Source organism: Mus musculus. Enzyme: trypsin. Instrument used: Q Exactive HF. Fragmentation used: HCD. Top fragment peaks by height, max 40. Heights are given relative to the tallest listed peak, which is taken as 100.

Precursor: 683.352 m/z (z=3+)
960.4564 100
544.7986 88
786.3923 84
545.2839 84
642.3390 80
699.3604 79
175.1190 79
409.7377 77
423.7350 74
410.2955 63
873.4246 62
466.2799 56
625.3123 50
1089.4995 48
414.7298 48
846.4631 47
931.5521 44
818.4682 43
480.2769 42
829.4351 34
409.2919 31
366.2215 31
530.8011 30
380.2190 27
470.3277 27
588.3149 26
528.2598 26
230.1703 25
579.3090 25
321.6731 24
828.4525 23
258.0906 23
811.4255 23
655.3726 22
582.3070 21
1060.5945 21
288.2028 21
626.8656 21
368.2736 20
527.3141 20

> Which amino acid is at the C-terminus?
Arginine, written R.

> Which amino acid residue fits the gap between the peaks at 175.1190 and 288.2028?
gap=113.0838; residue=leucine or isoleucine (L/I); residue mass=113.0841

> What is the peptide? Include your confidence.
[+229.1629]-RASQSSLESSSGPPC[+57.0215]IR - almost certain, 99%

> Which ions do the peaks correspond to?
* 175.1190 = y1
* 288.2028 = y2
* 545.2839 = y4
* 642.3390 = y5
* 321.6731 = y5++
* 699.3604 = y6
* 786.3923 = y7
* 873.4246 = y8
* 960.4564 = y9
* 1089.4995 = y10
* 380.2190 = b5++
* 846.4631 = b6
* 423.7350 = b6++
* 480.2769 = b7++
* 544.7986 = b8++
* 588.3149 = b9++
* 528.2598 = y4-NH3
* 625.3123 = y5-NH3
* 527.3141 = b3-NH3
* 655.3726 = b4-NH3
* 828.4525 = b6-H2O
* 829.4351 = b6-NH3
* 414.7298 = b6-H2O++
* 579.3090 = b9-H2O++
* 818.4682 = a6
* 258.0906 = PC[+57.0215] internal
* 230.1703 = cleaved tag

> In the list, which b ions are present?
b5, b6, b7, b8 and b9.